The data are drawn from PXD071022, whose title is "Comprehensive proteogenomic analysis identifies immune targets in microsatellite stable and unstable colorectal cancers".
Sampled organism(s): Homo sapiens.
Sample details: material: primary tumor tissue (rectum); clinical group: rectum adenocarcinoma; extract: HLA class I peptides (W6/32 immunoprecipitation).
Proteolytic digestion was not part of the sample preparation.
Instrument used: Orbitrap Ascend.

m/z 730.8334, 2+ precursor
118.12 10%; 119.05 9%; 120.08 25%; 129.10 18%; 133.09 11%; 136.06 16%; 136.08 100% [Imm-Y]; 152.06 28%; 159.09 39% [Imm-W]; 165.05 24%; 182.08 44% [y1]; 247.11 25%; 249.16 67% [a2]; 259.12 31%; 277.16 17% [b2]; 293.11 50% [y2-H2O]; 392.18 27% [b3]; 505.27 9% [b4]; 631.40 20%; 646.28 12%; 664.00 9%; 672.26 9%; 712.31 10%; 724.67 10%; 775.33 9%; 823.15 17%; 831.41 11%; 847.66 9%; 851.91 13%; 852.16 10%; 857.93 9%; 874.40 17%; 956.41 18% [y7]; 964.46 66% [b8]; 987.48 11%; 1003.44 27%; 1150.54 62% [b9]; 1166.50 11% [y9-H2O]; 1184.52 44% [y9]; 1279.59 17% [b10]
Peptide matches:
1. YLDLKSDEWEY, secure, 99%
PTMs: none
Elemental formula: C68H93N13O23
Mass error: +1.0 ppm
Explained intensity: 59%
Cleavages seen: 6 of 10
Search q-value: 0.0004
Source protein: BAG family molecular chaperone regulator 5 (BAG5, Q9UL15)
Protein's organism: Homo sapiens
Stretches of unproven order: Y1-L2, K5-E8